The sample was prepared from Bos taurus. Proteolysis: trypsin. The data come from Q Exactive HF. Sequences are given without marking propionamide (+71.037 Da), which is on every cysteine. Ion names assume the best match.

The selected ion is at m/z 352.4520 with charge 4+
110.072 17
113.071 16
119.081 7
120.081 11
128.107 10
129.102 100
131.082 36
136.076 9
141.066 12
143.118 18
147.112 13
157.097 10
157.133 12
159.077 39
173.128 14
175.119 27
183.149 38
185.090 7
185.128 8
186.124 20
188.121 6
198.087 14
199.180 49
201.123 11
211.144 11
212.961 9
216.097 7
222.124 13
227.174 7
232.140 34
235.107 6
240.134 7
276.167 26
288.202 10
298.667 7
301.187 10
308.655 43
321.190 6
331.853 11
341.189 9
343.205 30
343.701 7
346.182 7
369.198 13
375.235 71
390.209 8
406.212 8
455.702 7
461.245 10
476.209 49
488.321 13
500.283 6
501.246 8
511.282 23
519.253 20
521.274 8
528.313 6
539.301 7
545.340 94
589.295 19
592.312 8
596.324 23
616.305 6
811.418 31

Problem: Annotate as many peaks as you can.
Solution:
- 110.072: Imm-H
- 173.128: a2
- 175.119: y1
- 201.123: b2
- 232.140: y2
- 240.134: b3-H2O
- 298.667: y6++
- 341.189: y10+++
- 369.198: y3
- 406.212: y8++
- 511.282: y10++
- 539.301: y5
- 596.324: y6
- 811.418: y8

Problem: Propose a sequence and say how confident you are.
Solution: VTGKPISQGGIHGR
Certainty: high
Could also be: -

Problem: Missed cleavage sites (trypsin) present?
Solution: None were missed.